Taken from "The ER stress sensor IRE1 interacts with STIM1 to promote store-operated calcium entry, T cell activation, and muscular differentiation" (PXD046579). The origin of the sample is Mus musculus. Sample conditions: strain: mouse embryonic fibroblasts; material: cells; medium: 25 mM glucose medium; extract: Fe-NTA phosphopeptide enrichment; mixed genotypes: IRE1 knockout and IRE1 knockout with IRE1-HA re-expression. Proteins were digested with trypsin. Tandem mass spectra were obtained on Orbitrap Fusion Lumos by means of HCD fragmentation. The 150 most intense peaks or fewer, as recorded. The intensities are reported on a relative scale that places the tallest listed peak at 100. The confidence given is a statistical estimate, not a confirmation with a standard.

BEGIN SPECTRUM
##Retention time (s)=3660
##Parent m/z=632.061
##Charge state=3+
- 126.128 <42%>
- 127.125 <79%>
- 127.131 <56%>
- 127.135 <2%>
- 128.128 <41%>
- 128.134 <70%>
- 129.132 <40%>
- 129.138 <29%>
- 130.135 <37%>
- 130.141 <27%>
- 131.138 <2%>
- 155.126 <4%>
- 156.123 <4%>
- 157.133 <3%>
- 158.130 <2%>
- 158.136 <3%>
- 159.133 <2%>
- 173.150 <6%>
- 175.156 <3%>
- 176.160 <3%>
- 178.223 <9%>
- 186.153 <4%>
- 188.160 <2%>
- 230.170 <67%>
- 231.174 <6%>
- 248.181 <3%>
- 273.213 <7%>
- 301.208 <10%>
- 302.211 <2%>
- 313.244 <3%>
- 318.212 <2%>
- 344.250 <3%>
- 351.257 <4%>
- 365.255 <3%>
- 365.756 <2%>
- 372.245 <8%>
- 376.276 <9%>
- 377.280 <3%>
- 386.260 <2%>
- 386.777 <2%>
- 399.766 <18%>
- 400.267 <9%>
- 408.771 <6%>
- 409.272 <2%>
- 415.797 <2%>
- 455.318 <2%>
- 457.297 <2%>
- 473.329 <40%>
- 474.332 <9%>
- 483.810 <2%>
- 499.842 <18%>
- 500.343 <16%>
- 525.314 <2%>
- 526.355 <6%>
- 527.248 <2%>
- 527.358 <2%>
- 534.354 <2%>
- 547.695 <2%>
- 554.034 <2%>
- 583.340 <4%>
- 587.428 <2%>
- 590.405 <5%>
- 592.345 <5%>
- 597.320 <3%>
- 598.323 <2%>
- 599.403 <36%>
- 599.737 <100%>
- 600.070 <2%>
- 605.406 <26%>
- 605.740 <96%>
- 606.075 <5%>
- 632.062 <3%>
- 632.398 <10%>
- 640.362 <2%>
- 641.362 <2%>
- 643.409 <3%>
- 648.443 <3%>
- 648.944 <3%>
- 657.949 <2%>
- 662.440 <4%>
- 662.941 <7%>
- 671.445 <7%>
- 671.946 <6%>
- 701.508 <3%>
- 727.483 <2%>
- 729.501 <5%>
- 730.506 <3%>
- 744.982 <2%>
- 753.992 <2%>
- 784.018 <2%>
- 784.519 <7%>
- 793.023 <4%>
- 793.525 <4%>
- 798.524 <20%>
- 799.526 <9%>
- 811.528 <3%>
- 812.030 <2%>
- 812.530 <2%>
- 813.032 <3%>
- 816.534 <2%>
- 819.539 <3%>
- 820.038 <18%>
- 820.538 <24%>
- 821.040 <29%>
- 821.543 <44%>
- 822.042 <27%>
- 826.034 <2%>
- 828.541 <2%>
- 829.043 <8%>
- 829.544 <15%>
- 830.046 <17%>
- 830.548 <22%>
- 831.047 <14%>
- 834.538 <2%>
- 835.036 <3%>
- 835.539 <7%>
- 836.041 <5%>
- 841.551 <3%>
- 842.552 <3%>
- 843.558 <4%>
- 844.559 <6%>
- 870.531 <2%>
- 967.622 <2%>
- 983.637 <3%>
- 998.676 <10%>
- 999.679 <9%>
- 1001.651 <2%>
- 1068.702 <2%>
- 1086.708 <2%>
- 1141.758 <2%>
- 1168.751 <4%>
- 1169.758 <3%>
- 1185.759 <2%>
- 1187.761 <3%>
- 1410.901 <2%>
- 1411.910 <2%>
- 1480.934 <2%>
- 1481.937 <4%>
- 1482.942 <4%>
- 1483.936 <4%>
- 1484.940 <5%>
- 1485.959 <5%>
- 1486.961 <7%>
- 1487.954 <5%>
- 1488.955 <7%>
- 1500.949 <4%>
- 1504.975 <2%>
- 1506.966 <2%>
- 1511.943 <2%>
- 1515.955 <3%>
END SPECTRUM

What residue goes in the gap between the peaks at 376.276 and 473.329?
Peak-to-peak difference 97.053; matches proline (P), residue mass 97.053.

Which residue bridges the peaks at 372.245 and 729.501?
A gap of 357.256 fits lysine (K) with a TMT 6/10/11-plex tag, residue mass 357.258.

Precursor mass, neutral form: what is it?
1893.161 Da, which is the difference m/z − 1.00728 multiplied by 3.

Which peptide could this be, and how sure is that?
(+229.16)-AAK(+229.16)S(+79.97)PAK(+229.16)PK(+229.16)
Posterior probability: 0.99

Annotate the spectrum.
y1 376.276, y2 473.329, y3²⁺ 415.797, y5 998.676, y5²⁺ 499.842, y6²⁺ 583.340, b1 301.208, b2 372.245, b3 729.501, b3²⁺ 365.255, y2-H2O 455.318, y6-H3PO4²⁺ 534.354, b4-H3PO4 798.524, b4-H3PO4²⁺ 399.766, b6-H3PO4²⁺ 483.810, b7-H3PO4²⁺ 662.440, a1 273.213, a2 344.250, a3 701.508, p-H3PO4³⁺ 599.403, p³⁺ 632.062, int PAK(+229.16) 526.355, whole tag 230.170, tag reporter 126.128, tag reporter 127.125, tag reporter 127.131, tag reporter 127.135, tag reporter 128.128, tag reporter 128.134, tag reporter 129.132, tag reporter 129.138, tag reporter 130.135, tag reporter 130.141, tag reporter 131.138, whole tag iso1 231.174, b1 iso1 302.211, b3²⁺ iso1 365.756, y1 iso1 377.280, b4-H3PO4²⁺ iso1 400.267, y2 iso1 474.332, y5²⁺ iso1 500.343, int PAK(+229.16) iso1 527.358, b3 iso1 730.506, b4-H3PO4 iso1 799.526, y5 iso1 999.679

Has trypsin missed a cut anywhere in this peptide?
The enzyme failed to cut after K3, giving a count of 1.